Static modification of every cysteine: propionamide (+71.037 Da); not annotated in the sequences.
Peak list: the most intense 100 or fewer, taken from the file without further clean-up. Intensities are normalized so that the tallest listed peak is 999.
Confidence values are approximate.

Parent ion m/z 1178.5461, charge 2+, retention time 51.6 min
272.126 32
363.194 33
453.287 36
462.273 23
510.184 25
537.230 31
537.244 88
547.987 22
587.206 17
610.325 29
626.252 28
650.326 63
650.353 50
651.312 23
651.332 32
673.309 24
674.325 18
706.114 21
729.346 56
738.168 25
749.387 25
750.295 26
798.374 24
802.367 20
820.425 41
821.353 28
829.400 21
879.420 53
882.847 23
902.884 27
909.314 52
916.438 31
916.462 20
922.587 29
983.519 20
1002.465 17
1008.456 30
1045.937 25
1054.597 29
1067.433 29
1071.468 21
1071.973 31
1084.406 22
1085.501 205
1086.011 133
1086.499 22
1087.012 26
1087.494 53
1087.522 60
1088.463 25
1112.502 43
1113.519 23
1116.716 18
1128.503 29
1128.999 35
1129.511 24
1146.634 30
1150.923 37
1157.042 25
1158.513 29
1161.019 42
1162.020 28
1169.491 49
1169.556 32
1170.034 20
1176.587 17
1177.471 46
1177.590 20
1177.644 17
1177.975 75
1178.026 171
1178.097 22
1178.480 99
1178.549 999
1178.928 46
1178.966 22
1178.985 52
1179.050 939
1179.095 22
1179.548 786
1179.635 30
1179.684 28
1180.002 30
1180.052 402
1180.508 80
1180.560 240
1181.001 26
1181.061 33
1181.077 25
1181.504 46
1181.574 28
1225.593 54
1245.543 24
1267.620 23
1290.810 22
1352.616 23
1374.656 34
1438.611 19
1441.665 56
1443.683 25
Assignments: internal SPS (272.13); y3 (363.19); y4 (537.23); y5 (650.33); y5 isotope (651.33); b7 (673.31); y6 (749.39); b8 (802.37); y7 (820.43); b10 (1002.47); y19^2 (1085.50); y19^2 isotope (1086.01); b11-18 (1113.52); precursor-18^2 (1169.56); precursor-17^2 (1170.03); precursor^2 (1178.55); y10 (1225.59); b12 (1245.54); y12 (1441.67)
Peptide matches: {"VSPSSSQEISENQYAVICSEK": "99%"}
Precursor mass error: -5.2 ppm
Intensity explained: 27%
Bond coverage: 12 of 20
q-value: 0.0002
Protein's organism: Homo sapiens
Observed mass: 2355.078 Da
Peptide ends: one end was not made by the enzyme
Order not fixed by the main ion series: V1-S2, P3-Q7, Q13-Y14, S19-K21

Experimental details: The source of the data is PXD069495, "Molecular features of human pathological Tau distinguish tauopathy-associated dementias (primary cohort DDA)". The sample was taken from Homo sapiens. The sample: material: cerebral cortex; clinical group: Alzheimer disease; extract: sarkosyl-insoluble fraction. Protein cleavage by trypsin. What were the spectra measured on? timsTOF Pro.